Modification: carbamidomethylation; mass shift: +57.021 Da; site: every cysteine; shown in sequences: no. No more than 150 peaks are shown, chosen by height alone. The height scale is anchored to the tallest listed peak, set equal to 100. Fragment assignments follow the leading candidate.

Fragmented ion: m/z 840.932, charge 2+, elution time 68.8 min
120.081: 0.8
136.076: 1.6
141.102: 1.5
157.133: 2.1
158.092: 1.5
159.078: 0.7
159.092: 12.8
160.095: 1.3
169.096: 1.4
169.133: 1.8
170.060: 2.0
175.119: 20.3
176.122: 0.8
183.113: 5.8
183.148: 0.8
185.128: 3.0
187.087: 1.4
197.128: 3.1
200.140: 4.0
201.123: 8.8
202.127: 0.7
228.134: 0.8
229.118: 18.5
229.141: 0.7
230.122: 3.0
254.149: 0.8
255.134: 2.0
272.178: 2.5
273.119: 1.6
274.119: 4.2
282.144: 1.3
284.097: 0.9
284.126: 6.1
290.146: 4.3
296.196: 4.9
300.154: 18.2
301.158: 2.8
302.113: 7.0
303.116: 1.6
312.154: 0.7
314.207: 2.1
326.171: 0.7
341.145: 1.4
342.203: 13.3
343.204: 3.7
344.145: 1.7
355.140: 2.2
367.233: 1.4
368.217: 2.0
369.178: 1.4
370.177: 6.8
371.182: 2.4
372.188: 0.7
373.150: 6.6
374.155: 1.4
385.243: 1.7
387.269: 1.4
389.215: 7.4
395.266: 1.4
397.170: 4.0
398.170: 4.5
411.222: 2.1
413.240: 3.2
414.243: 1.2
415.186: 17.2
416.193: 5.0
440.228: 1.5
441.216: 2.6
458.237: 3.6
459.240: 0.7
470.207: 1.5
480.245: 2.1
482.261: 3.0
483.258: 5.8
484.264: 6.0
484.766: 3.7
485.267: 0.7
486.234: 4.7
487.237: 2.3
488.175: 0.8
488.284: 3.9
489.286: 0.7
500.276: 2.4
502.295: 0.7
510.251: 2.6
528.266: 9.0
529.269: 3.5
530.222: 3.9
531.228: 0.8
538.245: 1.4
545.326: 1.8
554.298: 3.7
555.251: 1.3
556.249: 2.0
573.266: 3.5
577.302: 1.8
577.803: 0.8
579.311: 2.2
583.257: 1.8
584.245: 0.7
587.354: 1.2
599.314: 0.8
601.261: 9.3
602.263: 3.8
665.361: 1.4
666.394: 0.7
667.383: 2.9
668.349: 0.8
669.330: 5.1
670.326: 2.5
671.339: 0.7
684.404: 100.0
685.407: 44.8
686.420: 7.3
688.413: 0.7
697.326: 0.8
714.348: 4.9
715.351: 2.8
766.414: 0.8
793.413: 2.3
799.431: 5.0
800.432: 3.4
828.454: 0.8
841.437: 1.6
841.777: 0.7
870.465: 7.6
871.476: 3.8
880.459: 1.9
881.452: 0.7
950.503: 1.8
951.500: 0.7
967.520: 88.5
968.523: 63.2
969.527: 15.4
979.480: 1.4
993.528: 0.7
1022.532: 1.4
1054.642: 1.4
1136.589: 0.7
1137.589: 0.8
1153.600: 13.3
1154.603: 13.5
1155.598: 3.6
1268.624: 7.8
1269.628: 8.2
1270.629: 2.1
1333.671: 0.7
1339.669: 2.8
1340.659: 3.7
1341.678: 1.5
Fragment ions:
  684.404 y6
  967.520 y9
  968.523 y9 isotope
  685.407 y6 isotope
  175.119 y1
  229.118 b2
  300.154 DIA internal
  415.186 DIAD internal
  969.527 y9 2nd isotope
  1154.603 y10 isotope
  1153.600 y10
  342.203 b3
  159.092 immonium W
  528.266 b5
  201.123 a2
  1269.628 y11 isotope
  1268.624 y11
  870.465 y8
  389.215 y3
  686.420 y6 2nd isotope
  302.113 DW internal
  373.150 ADW internal
  284.126 PAD internal
  484.264 y9^2
  416.193 DIAD internal isotope
  799.431 y7
  296.196 PVV internal
  714.348 b6
  486.234 IADW internal
  290.146 y2
  274.119 DW-CO internal
  488.284 y4
  871.476 y8 isotope
  484.766 y9^2 isotope
  1340.659 y12 isotope
  343.204 b3 isotope
  1155.598 y10 2nd isotope
  529.269 b5 isotope
  800.432 y7 isotope
  413.240 b4
  197.128 PV internal
  185.128 IA internal
  230.122 b2 isotope
  667.383 y6-NH3
  1339.669 y12
  715.351 b6 isotope
  301.158 DIA internal isotope
  510.251 b5-H2O
  500.276 a5
  487.237 IADW internal isotope
  579.311 PADPVV internal
  411.222 DPVV internal
  1270.629 y11 2nd isotope
  157.133 IA-CO internal
  480.245 PADPV internal
  314.207 a3
  577.302 y10^2
  950.503 y9-NH3
  169.133 PV-CO internal
  385.243 a4
  273.119 y2-NH3
  303.116 DW internal isotope
  141.102 PA-CO internal
  1341.678 y12 2nd isotope
  470.207 ADWP internal
  158.092 y1-NH3
  395.266 PVVV internal
  374.155 ADW internal isotope
  169.096 PA internal
  160.095 immonium W isotope
  414.243 b4 isotope
  587.354 y5
  577.803 y10^2 isotope
  176.122 y1 isotope
  951.500 y9-NH3 isotope
  666.394 y6-H2O
  489.286 y4 isotope
  202.127 a2 isotope
  312.154 DPV internal
  485.267 y9^2 2nd isotope
Match: LDIADWPADPVVVDR
Confidence: 99%
Alternatives: none
Backbone bonds with an ion: 13 of 14
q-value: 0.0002

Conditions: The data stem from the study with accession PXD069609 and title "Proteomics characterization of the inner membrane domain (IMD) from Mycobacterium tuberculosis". The sample was prepared from Mycobacterium tuberculosis TBR27. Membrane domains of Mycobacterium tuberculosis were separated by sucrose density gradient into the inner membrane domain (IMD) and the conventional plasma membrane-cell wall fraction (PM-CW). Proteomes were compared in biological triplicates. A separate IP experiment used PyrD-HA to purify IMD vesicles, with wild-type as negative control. Recorded for this sample: material: inner membrane domain fraction; medium: Middlebrook 7H9 with OADC. The proteins underwent trypsin digestion. These spectra were measured on Q Exactive.